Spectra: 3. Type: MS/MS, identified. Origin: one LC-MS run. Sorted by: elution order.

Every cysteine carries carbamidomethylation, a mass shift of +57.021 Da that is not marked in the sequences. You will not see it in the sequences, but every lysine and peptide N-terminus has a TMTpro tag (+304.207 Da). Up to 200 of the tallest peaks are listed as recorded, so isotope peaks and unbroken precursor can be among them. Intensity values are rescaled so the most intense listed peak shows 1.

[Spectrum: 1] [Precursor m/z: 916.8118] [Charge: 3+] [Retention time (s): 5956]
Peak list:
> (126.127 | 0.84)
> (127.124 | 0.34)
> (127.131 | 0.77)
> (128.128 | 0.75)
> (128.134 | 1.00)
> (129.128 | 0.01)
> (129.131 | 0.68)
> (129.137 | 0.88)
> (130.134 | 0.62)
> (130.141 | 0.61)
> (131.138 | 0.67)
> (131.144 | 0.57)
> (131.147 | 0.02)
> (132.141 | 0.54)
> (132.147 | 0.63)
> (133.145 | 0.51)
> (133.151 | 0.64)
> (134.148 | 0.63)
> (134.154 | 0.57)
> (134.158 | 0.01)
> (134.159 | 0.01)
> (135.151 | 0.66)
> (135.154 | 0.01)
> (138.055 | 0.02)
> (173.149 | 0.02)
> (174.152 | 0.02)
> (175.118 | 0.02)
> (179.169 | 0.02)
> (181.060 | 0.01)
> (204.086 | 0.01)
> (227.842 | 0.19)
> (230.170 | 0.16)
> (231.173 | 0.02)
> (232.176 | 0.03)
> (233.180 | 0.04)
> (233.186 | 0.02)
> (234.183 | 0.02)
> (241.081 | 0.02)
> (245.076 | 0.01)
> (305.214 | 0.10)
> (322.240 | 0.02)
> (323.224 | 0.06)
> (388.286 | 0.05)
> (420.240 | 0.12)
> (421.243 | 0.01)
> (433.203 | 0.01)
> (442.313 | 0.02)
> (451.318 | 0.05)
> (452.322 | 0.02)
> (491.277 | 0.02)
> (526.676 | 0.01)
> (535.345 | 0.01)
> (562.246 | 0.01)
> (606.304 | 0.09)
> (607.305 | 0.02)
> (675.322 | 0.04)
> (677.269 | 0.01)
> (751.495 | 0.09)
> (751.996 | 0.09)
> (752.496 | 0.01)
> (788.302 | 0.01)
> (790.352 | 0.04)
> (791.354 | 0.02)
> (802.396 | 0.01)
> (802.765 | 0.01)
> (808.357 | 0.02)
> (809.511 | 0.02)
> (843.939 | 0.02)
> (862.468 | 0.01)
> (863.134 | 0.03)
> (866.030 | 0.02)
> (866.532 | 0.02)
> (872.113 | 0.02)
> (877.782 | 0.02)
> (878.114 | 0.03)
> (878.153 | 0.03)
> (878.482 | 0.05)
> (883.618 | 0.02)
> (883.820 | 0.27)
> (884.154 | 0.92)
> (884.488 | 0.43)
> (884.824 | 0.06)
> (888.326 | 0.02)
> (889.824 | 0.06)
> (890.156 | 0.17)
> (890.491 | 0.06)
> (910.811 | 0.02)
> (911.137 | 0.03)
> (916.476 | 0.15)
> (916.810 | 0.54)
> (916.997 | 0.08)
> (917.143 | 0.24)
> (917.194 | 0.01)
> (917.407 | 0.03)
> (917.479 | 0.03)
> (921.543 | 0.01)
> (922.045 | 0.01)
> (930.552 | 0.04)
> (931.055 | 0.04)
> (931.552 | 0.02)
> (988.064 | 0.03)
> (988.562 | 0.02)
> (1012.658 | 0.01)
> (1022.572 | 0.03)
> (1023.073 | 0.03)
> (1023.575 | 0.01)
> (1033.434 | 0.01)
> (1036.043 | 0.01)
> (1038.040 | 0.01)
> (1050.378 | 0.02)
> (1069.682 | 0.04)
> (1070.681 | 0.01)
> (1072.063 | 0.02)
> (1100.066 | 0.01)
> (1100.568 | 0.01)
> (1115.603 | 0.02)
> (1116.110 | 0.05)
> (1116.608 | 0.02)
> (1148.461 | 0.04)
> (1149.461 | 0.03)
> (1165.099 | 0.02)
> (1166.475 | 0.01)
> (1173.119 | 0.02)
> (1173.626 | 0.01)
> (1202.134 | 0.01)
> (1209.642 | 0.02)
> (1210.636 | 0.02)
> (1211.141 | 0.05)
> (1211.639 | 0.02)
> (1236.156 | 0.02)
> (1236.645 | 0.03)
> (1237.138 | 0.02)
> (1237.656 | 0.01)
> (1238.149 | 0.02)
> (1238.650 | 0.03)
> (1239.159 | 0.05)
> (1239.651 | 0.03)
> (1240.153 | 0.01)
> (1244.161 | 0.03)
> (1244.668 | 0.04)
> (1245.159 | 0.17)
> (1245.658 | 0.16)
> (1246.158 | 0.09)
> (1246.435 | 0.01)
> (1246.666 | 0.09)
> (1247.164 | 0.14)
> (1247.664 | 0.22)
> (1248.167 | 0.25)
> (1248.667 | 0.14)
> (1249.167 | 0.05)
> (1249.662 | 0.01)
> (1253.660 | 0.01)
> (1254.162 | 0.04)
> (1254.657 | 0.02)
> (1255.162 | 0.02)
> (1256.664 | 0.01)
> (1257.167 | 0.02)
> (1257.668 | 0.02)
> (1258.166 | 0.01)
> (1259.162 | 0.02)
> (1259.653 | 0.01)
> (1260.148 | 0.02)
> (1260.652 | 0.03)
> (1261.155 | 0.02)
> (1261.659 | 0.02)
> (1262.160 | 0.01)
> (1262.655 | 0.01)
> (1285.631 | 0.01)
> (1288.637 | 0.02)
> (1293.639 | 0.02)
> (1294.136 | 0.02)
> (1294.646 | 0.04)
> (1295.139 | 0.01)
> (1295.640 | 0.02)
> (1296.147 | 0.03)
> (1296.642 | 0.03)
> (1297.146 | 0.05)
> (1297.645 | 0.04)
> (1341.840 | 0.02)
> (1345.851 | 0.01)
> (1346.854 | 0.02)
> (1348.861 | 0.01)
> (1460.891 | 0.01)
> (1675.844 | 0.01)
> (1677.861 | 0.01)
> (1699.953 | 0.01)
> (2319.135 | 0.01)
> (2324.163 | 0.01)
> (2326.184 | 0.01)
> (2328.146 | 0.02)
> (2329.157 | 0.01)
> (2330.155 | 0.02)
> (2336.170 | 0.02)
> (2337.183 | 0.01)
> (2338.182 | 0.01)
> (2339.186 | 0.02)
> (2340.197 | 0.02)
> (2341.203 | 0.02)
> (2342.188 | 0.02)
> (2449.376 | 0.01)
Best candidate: DADS(ph)DENDKGEKK with an M+1 precursor (near certain)
Modified residues: phosphorylation on S4; Elemental formula: C88[13C]28H192N21[15N]8O43P; Share of listed intensity explained: 79%; Source protein: Pumilio homolog 1 (PUM1, Q14671); Organism: Homo sapiens; Order not fixed by the main ion series: N7-D8
Peak annotations:
m/z 451.318: y1
m/z 883.618: y2
m/z 442.313: y2(2+)
m/z 1012.658: y3
m/z 1069.682: y4
m/z 535.345: y4(2+)
m/z 751.495: y5(2+)
m/z 866.030: y7(2+)
m/z 930.552: y8(2+)
m/z 988.064: y9(2+)
m/z 420.240: b1
m/z 491.277: b2
m/z 606.304: b3
m/z 888.326: b5
m/z 1246.435: b8
m/z 921.543: y8-H2O(2+)
m/z 922.045: y8-NH3(2+)
m/z 1022.572: y10-H3PO4(2+)
m/z 1115.603: y12-H3PO4(2+)
m/z 675.322: b4-H3PO4
m/z 790.352: b5-H3PO4
m/z 1033.434: b7-H3PO4
m/z 1148.461: b8-H3PO4
m/z 1100.066: b12-H3PO4(2+)
m/z 883.820: precursor-H3PO4(3+)
m/z 916.476: precursor(3+)
m/z 305.214: intact tag
m/z 126.127: tag reporter
m/z 127.124: tag reporter
m/z 127.131: tag reporter
m/z 128.128: tag reporter
m/z 128.134: tag reporter
m/z 129.128: tag reporter
m/z 129.131: tag reporter
m/z 129.137: tag reporter
m/z 130.134: tag reporter
m/z 130.141: tag reporter
m/z 131.138: tag reporter
m/z 131.144: tag reporter
m/z 131.147: tag reporter
m/z 132.141: tag reporter
m/z 132.147: tag reporter
m/z 133.145: tag reporter
m/z 133.151: tag reporter
m/z 134.148: tag reporter
m/z 134.154: tag reporter
m/z 134.158: tag reporter
m/z 134.159: tag reporter
m/z 135.151: tag reporter
m/z 135.154: tag reporter
m/z 421.243: b1 iso1
m/z 452.322: y1 iso1
m/z 607.305: b3 iso1
m/z 751.996: y5(2+) iso1
m/z 752.496: y5(2+) iso2
m/z 791.354: b5-H3PO4 iso1
m/z 866.532: y7(2+) iso1
m/z 884.154: precursor-H3PO4(3+) iso1
m/z 884.488: precursor-H3PO4(3+) iso2
m/z 884.824: precursor-H3PO4(3+) iso3
m/z 916.810: precursor(3+) iso1
m/z 917.143: precursor(3+) iso2
m/z 917.479: precursor(3+) iso3
m/z 931.055: y8(2+) iso1
m/z 931.552: y8(2+) iso2
m/z 988.562: y9(2+) iso1
m/z 1023.073: y10-H3PO4(2+) iso1
m/z 1023.575: y10-H3PO4(2+) iso2
m/z 1070.681: y4 iso1
m/z 1100.568: b12-H3PO4(2+) iso1
m/z 1116.110: y12-H3PO4(2+) iso1
m/z 1116.608: y12-H3PO4(2+) iso2
m/z 1149.461: b8-H3PO4 iso1

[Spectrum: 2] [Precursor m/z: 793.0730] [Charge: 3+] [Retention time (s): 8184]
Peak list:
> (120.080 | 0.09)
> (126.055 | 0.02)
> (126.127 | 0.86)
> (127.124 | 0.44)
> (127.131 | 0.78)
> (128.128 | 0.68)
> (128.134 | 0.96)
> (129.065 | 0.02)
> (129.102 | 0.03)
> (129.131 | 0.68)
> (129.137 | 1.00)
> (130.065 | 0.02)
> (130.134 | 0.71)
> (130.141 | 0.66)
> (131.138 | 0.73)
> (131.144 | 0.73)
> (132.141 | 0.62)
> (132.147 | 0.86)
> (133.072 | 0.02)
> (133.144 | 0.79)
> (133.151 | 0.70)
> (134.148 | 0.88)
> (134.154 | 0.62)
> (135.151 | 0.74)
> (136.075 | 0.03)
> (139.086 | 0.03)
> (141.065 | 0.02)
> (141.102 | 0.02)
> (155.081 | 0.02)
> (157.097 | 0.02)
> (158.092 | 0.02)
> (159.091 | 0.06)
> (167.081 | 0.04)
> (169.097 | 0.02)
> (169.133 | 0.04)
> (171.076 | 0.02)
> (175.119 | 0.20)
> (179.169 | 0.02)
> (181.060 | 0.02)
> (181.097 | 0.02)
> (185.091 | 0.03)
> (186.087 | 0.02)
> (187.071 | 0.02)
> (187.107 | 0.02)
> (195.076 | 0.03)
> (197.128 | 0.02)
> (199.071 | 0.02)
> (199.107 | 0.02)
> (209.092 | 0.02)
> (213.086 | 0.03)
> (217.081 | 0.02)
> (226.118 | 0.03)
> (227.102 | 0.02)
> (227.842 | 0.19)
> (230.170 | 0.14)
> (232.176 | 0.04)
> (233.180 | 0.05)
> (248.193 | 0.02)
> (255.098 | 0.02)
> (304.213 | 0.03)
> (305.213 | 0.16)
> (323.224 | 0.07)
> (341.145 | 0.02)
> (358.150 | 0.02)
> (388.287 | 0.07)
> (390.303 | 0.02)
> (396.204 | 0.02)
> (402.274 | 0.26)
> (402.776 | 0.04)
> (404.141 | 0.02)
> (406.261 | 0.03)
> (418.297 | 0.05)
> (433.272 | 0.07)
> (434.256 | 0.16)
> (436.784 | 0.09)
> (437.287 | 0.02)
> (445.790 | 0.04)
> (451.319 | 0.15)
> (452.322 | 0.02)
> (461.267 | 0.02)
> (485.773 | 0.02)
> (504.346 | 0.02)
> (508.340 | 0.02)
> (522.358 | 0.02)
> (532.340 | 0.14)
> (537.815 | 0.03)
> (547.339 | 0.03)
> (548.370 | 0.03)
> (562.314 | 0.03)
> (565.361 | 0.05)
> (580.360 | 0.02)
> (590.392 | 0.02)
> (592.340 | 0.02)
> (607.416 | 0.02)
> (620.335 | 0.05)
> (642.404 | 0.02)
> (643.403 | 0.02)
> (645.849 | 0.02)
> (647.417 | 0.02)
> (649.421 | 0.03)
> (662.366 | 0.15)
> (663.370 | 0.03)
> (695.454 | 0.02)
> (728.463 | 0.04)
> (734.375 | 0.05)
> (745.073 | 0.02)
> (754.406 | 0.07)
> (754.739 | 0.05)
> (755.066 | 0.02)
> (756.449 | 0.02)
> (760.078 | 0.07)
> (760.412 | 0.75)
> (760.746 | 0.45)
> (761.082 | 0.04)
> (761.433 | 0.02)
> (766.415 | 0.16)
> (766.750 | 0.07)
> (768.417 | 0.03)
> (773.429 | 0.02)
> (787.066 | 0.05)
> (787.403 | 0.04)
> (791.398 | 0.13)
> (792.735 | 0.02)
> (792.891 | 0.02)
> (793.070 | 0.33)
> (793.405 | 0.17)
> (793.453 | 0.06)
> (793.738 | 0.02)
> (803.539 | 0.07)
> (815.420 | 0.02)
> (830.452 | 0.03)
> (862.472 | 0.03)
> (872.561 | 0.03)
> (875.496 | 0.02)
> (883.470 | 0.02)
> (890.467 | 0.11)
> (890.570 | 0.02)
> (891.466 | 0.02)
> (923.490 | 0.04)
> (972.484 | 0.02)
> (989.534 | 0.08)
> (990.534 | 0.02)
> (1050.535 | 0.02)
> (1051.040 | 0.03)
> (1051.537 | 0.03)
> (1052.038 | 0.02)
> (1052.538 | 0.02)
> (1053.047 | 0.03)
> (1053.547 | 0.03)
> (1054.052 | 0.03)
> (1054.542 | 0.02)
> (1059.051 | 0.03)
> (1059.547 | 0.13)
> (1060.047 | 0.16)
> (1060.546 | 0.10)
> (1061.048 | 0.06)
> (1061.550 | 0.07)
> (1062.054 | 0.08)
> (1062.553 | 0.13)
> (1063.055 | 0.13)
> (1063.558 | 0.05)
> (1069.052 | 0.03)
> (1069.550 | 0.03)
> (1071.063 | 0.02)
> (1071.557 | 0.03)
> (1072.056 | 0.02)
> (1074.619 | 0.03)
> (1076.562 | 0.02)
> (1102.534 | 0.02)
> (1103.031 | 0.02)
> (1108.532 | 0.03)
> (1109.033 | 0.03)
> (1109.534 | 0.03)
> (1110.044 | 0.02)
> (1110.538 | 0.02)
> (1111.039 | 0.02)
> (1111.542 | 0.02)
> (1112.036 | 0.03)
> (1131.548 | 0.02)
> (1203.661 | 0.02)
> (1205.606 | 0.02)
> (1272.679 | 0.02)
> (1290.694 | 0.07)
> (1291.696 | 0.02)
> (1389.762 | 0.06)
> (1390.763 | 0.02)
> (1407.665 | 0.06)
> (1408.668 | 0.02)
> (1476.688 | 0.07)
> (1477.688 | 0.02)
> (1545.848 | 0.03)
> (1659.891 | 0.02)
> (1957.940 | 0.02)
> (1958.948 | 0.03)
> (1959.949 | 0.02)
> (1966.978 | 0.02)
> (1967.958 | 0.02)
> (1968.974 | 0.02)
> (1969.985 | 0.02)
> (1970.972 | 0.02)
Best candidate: EWNGVVSESDS(ph)PVKR (near certain)
Modified residues: phosphorylation on S11; Elemental formula: C88[13C]14H164N23[15N]4O35P; Share of listed intensity explained: 80%; Source protein: DNA ligase 1 (LIG1, P18858); Organism: Homo sapiens; Order not fixed by the main ion series: S9-D10, P12-V13
Peak annotations:
m/z 175.119: y1
m/z 607.416: y2
m/z 304.213: y2(2+)
m/z 803.539: y4
m/z 402.274: y4(2+)
m/z 485.773: y5(2+)
m/z 972.484: y14(2+)
m/z 434.256: b1
m/z 620.335: b2
m/z 734.375: b3
m/z 791.398: b4
m/z 890.467: b5
m/z 989.534: b6
m/z 1076.562: b7
m/z 1205.606: b8
m/z 1407.665: b10
m/z 158.092: y1-NH3
m/z 590.392: y2-NH3
m/z 872.561: y5-H3PO4
m/z 436.784: y5-H3PO4(2+)
m/z 1074.619: y7-H3PO4
m/z 537.815: y7-H3PO4(2+)
m/z 1203.661: y8-H3PO4
m/z 1290.694: y9-H3PO4
m/z 645.849: y9-H3PO4(2+)
m/z 1389.762: y10-H3PO4
m/z 1545.848: y12-H3PO4
m/z 773.429: y12-H3PO4(2+)
m/z 1659.891: y13-H3PO4
m/z 830.452: y13-H3PO4(2+)
m/z 923.490: y14-H3PO4(2+)
m/z 1059.547: b7-NH3
m/z 1476.688: b11-H3PO4
m/z 406.261: a1
m/z 592.340: a2
m/z 862.472: a5
m/z 760.412: precursor-H3PO4(3+)
m/z 787.066: precursor-H2O(3+)
m/z 793.070: precursor(3+)
m/z 129.102: int GV-CO
m/z 157.097: int GV
m/z 169.097: int VS-H2O
m/z 169.133: int PV-CO
m/z 187.107: int VS
m/z 197.128: int PV
m/z 199.071: int SE-H2O
m/z 217.081: int SE
m/z 358.150: int WNG
m/z 159.091: W immonium
m/z 305.213: intact tag
m/z 126.127: tag reporter
m/z 127.124: tag reporter
m/z 127.131: tag reporter
m/z 128.128: tag reporter
m/z 128.134: tag reporter
m/z 129.131: tag reporter
m/z 129.137: tag reporter
m/z 130.134: tag reporter
m/z 130.141: tag reporter
m/z 131.138: tag reporter
m/z 131.144: tag reporter
m/z 132.141: tag reporter
m/z 132.147: tag reporter
m/z 133.144: tag reporter
m/z 133.151: tag reporter
m/z 134.148: tag reporter
m/z 134.154: tag reporter
m/z 135.151: tag reporter
m/z 402.776: y4(2+) iso1
m/z 437.287: y5-H3PO4(2+) iso1
m/z 760.746: precursor-H3PO4(3+) iso1
m/z 761.082: precursor-H3PO4(3+) iso2
m/z 787.403: precursor-H2O(3+) iso1
m/z 793.405: precursor(3+) iso1
m/z 793.738: precursor(3+) iso2
m/z 891.466: b5 iso1
m/z 990.534: b6 iso1
m/z 1060.546: b7-NH3 iso1
m/z 1061.550: b7-NH3 iso2
m/z 1291.696: y9-H3PO4 iso1
m/z 1390.763: y10-H3PO4 iso1
m/z 1408.668: b10 iso1
m/z 1477.688: b11-H3PO4 iso1

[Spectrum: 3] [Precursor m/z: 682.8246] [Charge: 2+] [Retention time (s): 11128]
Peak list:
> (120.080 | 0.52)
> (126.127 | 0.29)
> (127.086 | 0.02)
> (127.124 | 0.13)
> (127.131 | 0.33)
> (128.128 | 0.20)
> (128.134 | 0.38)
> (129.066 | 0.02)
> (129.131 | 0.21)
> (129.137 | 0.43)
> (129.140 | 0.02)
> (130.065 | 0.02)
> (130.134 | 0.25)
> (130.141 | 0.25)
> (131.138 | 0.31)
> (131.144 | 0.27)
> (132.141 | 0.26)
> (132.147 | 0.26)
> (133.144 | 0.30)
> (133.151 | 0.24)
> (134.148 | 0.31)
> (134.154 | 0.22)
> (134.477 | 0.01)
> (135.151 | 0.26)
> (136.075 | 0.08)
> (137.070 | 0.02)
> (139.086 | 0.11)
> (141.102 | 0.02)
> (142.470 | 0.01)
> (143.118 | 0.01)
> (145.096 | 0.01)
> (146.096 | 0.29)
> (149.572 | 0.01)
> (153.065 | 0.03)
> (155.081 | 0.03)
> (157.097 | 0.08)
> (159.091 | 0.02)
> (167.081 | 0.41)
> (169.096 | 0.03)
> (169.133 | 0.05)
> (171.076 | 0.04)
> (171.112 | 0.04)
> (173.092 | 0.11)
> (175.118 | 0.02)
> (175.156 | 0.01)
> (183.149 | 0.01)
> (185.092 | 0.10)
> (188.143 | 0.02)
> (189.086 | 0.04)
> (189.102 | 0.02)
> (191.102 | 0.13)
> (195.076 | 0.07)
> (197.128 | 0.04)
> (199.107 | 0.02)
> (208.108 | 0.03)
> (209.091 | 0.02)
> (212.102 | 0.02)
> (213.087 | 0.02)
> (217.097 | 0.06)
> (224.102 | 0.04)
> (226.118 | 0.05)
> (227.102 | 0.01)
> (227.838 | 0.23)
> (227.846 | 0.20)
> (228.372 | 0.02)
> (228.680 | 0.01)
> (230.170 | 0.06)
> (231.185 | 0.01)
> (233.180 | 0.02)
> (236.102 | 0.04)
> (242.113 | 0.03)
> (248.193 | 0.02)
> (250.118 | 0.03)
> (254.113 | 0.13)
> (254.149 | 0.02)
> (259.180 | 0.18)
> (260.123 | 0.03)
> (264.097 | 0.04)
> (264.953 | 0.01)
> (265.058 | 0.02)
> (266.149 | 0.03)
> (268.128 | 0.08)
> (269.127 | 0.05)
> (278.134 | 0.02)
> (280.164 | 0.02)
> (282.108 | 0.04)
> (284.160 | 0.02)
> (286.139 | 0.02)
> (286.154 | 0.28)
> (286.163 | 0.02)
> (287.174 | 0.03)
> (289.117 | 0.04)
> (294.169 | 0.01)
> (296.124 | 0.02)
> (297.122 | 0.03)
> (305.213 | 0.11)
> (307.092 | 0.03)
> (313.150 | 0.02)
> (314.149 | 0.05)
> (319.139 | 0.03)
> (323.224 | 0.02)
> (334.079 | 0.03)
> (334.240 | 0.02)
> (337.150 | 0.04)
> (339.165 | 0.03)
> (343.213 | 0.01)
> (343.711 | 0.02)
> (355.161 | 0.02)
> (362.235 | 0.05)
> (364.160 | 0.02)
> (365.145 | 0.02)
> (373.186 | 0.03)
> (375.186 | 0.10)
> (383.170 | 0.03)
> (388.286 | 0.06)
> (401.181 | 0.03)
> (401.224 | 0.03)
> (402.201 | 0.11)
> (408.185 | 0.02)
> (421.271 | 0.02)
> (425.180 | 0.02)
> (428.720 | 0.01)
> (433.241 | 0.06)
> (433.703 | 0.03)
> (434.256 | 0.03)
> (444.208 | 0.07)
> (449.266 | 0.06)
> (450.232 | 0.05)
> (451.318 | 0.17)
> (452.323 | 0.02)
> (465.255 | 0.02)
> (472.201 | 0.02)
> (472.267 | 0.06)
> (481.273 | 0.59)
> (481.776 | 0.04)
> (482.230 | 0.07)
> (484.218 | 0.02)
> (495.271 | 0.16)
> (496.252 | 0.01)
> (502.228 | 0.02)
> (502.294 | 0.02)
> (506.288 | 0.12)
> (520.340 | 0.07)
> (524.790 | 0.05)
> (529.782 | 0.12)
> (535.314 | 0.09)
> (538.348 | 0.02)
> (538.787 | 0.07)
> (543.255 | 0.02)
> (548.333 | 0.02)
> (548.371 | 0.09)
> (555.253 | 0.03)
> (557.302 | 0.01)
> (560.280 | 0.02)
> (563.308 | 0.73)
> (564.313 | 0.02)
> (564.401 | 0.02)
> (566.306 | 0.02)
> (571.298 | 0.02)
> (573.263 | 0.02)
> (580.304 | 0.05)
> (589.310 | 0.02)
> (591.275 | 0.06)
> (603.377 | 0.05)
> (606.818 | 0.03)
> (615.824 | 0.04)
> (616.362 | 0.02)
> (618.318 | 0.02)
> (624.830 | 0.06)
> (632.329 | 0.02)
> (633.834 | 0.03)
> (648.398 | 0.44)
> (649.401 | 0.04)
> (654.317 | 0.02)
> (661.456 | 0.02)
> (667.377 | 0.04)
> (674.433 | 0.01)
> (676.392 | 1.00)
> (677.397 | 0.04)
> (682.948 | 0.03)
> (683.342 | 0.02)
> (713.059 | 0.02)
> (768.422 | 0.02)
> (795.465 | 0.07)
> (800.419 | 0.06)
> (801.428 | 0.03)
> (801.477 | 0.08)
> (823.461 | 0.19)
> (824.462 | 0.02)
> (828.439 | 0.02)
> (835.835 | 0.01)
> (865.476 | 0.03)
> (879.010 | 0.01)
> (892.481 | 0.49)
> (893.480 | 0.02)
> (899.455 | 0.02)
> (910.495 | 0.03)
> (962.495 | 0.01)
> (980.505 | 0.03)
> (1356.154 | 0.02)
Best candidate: GSGGLFS(ph)PSTA (near certain)
Modified residues: phosphorylation on S7; Elemental formula: C50[13C]7H91N12[15N]2O22P; Share of listed intensity explained: 57%; Source protein: 182 kDa tankyrase-1-binding protein (TNKS1BP1, Q9C0C2); Organism: Homo sapiens; Order not fixed by the main ion series: T10-A11
Peak annotations:
m/z 191.102: y2
m/z 278.134: y3
m/z 375.186: y4
m/z 362.235: b1
m/z 449.266: b2
m/z 506.288: b3
m/z 563.308: b4
m/z 676.392: b5
m/z 823.461: b6
m/z 173.092: y2-H2O
m/z 260.123: y3-H2O
m/z 444.208: y5-H3PO4
m/z 591.275: y6-H3PO4
m/z 892.481: b7-H3PO4
m/z 334.240: a1
m/z 421.271: a2
m/z 535.314: a4
m/z 648.398: a5
m/z 795.465: a6
m/z 633.834: precursor-H3PO4(2+)
m/z 268.128: int PST-H2O
m/z 286.139: int PST
m/z 120.080: F immonium
m/z 305.213: intact tag
m/z 126.127: tag reporter
m/z 127.124: tag reporter
m/z 127.131: tag reporter
m/z 128.128: tag reporter
m/z 128.134: tag reporter
m/z 129.131: tag reporter
m/z 129.137: tag reporter
m/z 129.140: tag reporter
m/z 130.134: tag reporter
m/z 130.141: tag reporter
m/z 131.138: tag reporter
m/z 131.144: tag reporter
m/z 132.141: tag reporter
m/z 132.147: tag reporter
m/z 133.144: tag reporter
m/z 133.151: tag reporter
m/z 134.148: tag reporter
m/z 134.154: tag reporter
m/z 135.151: tag reporter
m/z 564.313: b4 iso1
m/z 649.401: a5 iso1
m/z 677.397: b5 iso1
m/z 824.462: b6 iso1
m/z 893.480: b7-H3PO4 iso1

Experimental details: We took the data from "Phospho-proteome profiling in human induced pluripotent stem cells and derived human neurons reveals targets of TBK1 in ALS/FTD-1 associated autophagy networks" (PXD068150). The biological material was derived from Homo sapiens. The study identifies TBK1 phosphorylation targets linked to ALS/FTD by comparing isogenic induced pluripotent stem cell lines with different TBK1 genotypes, both as proliferating stem cells and as induced excitatory neurons. Samples were multiplexed with TMTpro 18-plex labels and analysed by phosphoproteomics normalised to protein abundance. Conditions of this sample: method: TMTpro 18-plex, Orbitrap HCD MS2. Proteolytic enzyme: trypsin. Fragmentation mode: HCD.